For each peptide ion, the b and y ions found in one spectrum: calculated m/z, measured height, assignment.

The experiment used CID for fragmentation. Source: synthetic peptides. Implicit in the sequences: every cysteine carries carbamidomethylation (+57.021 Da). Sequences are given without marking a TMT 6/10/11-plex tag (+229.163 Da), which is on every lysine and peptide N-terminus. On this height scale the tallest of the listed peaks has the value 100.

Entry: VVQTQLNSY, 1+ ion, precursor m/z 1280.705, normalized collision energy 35
428.307   19 b2
556.366   40 b3
657.413   30 b4
725.346   2 y6
785.472   94 b5
853.405   3 y7
898.556   98 b6
952.473   5 y8
1012.599   100 b7
1099.631   78 b8

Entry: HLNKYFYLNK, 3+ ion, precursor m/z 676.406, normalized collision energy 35
367.229   23 b1
376.276   20 y1
476.311   33 b4^2+
480.313   15 b2
490.319   41 y2
538.803   2 y6^2+
557.842   73 b5^2+
594.356   11 b3
603.403   41 y3
631.377   100 b6^2+
712.908   41 b7^2+
717.431   15 y7^2+
766.466   57 y4
769.450   54 b8^2+
774.453   54 y8^2+
826.472   16 b9^2+
830.995   93 y9^2+
913.534   38 y5
951.614   3 b4
1076.598   15 y6
1261.746   1 b6
1424.809   2 b7

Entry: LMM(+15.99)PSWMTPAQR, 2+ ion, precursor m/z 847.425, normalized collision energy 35
343.254   33 b1
471.267   33 y4
474.295   67 b2
621.330   33 b3
1073.520   100 y9
1223.582   33 b8

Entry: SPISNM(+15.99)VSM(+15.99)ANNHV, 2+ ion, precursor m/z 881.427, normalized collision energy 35
255.145   1 y2
317.202   12 b1
369.188   3 y3
394.671   1 y7^2+
483.231   4 y4
527.339   13 b3
554.268   7 y5
614.371   4 b4
701.304   6 y6
723.329   9 y13^2+
728.414   9 b5
788.336   15 y7
822.887   100 b13^2+
887.404   1 y8
974.518   22 b7
1034.439   1 y9
1061.550   9 b8
1208.585   7 b9
1235.514   10 y11
1279.622   6 b10
1393.665   4 b11
1445.651   12 y13
1507.708   10 b12

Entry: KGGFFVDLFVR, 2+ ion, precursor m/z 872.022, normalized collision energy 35
421.256   2 y3
498.308   4 b5^2+
534.340   95 y4
547.842   5 b6^2+
578.811   2 y10^2+
587.428   17 b1
605.355   33 b7^2+
644.450   4 b2
649.367   5 y5
661.897   36 b8^2+
701.471   3 b3
735.431   35 b9^2+
748.435   5 y6
784.966   10 b10^2+
848.539   8 b4
895.504   2 y7
995.608   8 b5
1042.572   2 y8
1094.676   8 b6
1099.594   2 y9
1156.615   21 y10
1209.703   100 b7
1322.787   3 b8
1469.856   5 b9
1568.924   10 b10

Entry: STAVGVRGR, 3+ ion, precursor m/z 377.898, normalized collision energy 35
116.574   1 y2^2+
175.119   17 y1
194.624   2 y3^2+
232.140   8 y2
244.159   3 y4^2+
272.669   11 y5^2+
317.202   5 b1
322.204   34 y6^2+
357.722   32 y7^2+
388.242   7 y3
408.246   8 y8^2+
418.250   11 b2
450.777   11 b7^2+
479.288   21 b8^2+
487.310   48 y4
489.287   100 b3
544.331   7 y5
588.355   7 b4
643.400   1 y6
645.377   8 b5

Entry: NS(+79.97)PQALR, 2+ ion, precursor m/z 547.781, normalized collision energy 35
175.119   4 y1
288.203   5 y2
344.213   3 b1
359.240   6 y3
376.179   3 y6^2+
487.299   2 y4
511.211   29 b2
584.352   100 y5
736.323   5 b4
751.350   1 y6
807.360   6 b5
920.444   6 b6